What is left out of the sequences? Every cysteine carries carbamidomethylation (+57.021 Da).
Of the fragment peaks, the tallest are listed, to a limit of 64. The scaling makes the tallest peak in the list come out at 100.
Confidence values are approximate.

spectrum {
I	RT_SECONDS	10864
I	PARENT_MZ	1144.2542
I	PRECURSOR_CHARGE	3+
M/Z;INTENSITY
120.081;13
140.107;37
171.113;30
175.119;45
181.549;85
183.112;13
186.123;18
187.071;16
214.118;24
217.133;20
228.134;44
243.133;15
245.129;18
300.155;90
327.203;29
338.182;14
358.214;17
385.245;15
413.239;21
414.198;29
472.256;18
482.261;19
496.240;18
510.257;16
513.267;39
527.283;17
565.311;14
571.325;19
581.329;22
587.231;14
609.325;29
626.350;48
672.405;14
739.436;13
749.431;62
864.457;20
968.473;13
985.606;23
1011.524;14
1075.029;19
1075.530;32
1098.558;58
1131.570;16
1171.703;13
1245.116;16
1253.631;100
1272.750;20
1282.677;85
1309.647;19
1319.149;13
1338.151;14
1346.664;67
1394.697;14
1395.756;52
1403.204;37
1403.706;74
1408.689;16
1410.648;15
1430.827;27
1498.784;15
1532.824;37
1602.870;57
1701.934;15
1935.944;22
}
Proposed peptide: LGEINVIGEPFLNVNCEHIK[+56.0262]SFDK[+56.0262]NLYR (confidence 0.90)
Modified residues: propionylation on K20 and propionylation on K24
Intensity explained: 72%
Bond coverage: 19 of 27
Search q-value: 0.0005
Protein: DNA replication licensing factor MCM4 (MCM4, P33991)
Species: Homo sapiens
Measured neutral mass: 3429.741 Da
Stretches of unproven order: L1-G2, G8-E9, P10-F11, L12-V14, N15-E17, N25-L26
Assignments:
120.081 → immonium F
171.113 → b2
175.119 → y1
186.123 → internal NV-CO
187.071 → internal GE
214.118 → internal NV
217.133 → internal PF-CO
228.134 → internal IN
243.133 → internal EI
245.129 → internal PF
300.155 → b3
327.203 → internal INV
338.182 → y2
358.214 → internal PFL
385.245 → a4
413.239 → b4
414.198 → internal DK[+56.0262]N
472.256 → internal PFLN
510.257 → b5-NH3
527.283 → b5
565.311 → y4
571.325 → internal PFLNV
609.325 → b6-NH3
626.350 → b6
739.436 → b7
749.431 → y5
864.457 → y6
968.473 → y14 2+
1011.524 → y7
1098.558 → y8
1131.570 → y17 2+
1245.116 → y19-NH3 2+
1253.631 → y19 2+
1282.677 → y9
1309.647 → y20-NH3 2+
1338.151 → y21-NH3 2+
1346.664 → y21 2+
1394.697 → y22-NH3 2+
1395.756 → y10
1403.204 → y22 2+
1403.706 → y22 2+ isotope
1532.824 → y11
1935.944 → y14

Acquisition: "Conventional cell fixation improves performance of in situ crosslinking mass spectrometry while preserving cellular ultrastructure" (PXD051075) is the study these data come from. The study's record names Escherichia coli and Homo sapiens. Sample conditions: strain: A549; material: cells; treatment: 4% formaldehyde fixation; dose: 1 mM labeling reagent; time: 30 min labeling; medium: Ham's F-12K with 10% FBS. The proteins were cleaved with trypsin. Instrument used: Orbitrap Eclipse. Fragmentation used: HCD.